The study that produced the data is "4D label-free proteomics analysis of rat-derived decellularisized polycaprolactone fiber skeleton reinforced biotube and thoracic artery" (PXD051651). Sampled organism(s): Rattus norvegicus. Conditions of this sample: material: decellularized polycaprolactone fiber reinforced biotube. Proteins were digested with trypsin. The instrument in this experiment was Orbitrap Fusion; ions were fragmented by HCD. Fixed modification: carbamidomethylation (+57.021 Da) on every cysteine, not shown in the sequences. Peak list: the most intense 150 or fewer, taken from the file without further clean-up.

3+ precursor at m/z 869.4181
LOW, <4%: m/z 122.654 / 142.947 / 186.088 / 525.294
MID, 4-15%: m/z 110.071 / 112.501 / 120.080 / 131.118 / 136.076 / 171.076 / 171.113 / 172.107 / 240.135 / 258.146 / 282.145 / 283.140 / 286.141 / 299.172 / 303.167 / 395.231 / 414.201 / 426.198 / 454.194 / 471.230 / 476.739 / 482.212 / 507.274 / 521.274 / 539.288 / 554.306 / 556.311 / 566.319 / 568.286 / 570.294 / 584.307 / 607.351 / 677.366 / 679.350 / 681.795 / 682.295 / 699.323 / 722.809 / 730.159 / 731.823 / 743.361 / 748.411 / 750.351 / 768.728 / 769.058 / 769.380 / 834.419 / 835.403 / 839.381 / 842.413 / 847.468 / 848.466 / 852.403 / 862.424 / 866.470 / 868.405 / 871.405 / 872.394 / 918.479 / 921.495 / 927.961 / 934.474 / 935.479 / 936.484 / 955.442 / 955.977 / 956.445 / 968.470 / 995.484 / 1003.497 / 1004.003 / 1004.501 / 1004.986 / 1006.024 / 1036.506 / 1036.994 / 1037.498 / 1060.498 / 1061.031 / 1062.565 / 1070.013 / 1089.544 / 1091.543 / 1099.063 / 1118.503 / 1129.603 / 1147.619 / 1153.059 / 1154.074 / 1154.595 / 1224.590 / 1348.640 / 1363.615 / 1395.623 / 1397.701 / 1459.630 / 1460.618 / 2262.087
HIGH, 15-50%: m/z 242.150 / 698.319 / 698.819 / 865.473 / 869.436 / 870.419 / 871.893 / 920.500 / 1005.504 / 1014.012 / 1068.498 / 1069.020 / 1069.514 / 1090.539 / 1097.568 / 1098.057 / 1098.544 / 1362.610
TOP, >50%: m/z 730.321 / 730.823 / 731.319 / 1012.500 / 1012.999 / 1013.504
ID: LQTQPPSLPGQPPM(ox)YSGTIDCFR (probable)
Modifications: oxidation on M14
Chemical formula: C114H176N30O36S2
Calculated mass: 2605.2305 Da
Share of listed intensity explained: 32%
Backbone bonds with an ion: 8 of 22
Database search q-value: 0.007
From protein: Mitochondrial carnitine/acylcarnitine carrier protein (Slc25a20, P97521)
Position in protein: 38-60
Taxon: Rattus norvegicus
Measured neutral mass: 2605.232 Da
Ion assignments: 730.321 (y12²⁺), 730.823 (y12²⁺ iso1), 731.319 (y12²⁺ iso2), 698.319 (y12-CH4SO²⁺), 698.819 (y12-CH4SO²⁺ iso1), 242.150 (b2), 1068.498 (y19²⁺), 865.473 (b8), 699.323 (y12-CH4SO²⁺ iso2), 1147.619 (b11), 955.442 (y8), 283.140 (int(PGQ)), 1459.630 (y12), 731.823 (y12²⁺ iso3), 681.795 (y11²⁺), 866.470 (b8 iso1), 847.468 (b8-H2O), 136.076 (imm. Y), 395.231 (int(PPSL)), 682.295 (y11²⁺ iso1), 956.445 (y8 iso1), 426.198 (y7-NH3²⁺), 1129.603 (b11-H2O), 282.145 (int(PPS)), 848.466 (b8-H2O iso1), 482.212 (y3), 1118.503 (y9), 120.080 (imm. F)